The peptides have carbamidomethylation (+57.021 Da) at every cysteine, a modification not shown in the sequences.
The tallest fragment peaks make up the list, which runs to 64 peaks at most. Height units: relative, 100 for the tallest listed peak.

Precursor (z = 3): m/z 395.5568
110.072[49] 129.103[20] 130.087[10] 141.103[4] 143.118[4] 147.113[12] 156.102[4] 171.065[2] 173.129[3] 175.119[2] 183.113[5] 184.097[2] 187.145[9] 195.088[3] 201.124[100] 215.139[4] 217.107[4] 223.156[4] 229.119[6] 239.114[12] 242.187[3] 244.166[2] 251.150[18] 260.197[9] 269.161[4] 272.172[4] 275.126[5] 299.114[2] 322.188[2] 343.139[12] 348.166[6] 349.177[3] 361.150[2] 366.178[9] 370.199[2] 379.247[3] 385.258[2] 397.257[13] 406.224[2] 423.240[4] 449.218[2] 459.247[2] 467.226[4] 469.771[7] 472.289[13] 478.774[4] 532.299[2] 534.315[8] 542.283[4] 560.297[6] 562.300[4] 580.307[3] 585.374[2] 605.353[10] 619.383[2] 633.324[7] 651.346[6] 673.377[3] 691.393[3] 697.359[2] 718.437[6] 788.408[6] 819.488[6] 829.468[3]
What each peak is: 110.072 imm(H), 129.103 y(1)-H2O, 130.087 y(1)-NH3, 147.113 y(1), 187.145 TL-CO internal, 201.124 a(2), 215.139 TL internal, 223.156 IH-CO internal, 229.119 b(2), 239.114 HT internal, 242.187 y(2)-H2O, 251.150 IH internal, 260.197 y(2), 275.126 HH internal, 322.188 LAH internal, 348.166 b(3)-H2O, 366.178 b(3), 379.247 y(3)-H2O, 397.257 y(3), 449.218 b(4)-H2O, 459.247 LAHH internal, 467.226 b(4), 469.771 y(8)-H2O++, 478.774 y(8)++, 534.315 y(4), 562.300 b(5)-H2O, 580.307 b(5), 605.353 y(5), 651.346 b(6), 718.437 y(6), 788.408 b(7), 819.488 y(7)
Top hit: DIHTLAHHLK [99%]
Chemical formula: C53H85N17O14
Precursor mass error: +2.0 ppm
Matched intensity: 75%
Backbone bonds with an ion: 8 of 9
Source protein: GTPase-activating protein and VPS9 domain-containing protein 1 (GAPVD1, Q14C86)
Residues: 5-14
Organism: Homo sapiens
Observed mass: 1183.649 Da

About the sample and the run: The sample originates from Homo sapiens. Method used for fragmentation: HCD.